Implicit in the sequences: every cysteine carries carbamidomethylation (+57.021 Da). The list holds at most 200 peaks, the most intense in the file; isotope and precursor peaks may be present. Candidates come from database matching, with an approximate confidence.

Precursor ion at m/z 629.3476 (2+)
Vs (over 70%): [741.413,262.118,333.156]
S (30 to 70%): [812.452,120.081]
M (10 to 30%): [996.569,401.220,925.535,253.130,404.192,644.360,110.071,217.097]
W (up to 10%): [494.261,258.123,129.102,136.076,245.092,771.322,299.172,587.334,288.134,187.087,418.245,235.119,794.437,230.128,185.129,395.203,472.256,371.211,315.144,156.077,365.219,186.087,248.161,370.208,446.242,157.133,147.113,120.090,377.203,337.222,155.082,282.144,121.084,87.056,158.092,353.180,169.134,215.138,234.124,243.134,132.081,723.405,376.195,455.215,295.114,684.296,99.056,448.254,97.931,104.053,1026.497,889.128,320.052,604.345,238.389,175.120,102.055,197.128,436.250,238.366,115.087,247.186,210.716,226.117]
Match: FNAIAPGPIETK (confidence 99%)
Mods: none | Error: +3.3 ppm | Share of listed intensity explained: 75% | Backbone bonds with an ion: 9 of 11 | Observed mass: 1256.681 Da | Stretches of unproven order: F1-N2, P8-I9
Annotated peaks:
- 87.056: Imm-N
- 102.055: Imm-E
- 120.081: Imm-F
- 121.084: Imm-F 13C
- 129.102: y1-18
- 147.113: y1
- 155.082: internal PG
- 157.133: internal AI-28
- 158.092: internal NA-28
- 185.129: internal AI
- 186.087: internal NA
- 215.138: internal IE-28
- 226.117: internal APG
- 234.124: a2
- 243.134: internal IE
- 245.092: b2-17
- 248.161: y2
- 262.118: b2
- 299.172: internal NAI
- 315.144: b3-18
- 333.156: b3
- 365.219: internal PGPI
- 370.208: internal NAIA
- 371.211: y7^2
- 377.203: y3
- 418.245: a4
- 446.242: b4
- 494.261: internal PGPIE
- 587.334: y5
- 644.360: y6
- 723.405: y7-18
- 741.413: y7
- 794.437: y8-18
- 812.452: y8
- 925.535: y9
- 996.569: y10

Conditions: This sample is of Nematostella vectensis origin. Digestion of the proteins employed trypsin. The measurements were made on Q Exactive. Fragments with a clear isotope pattern were recalculated as singly charged ions.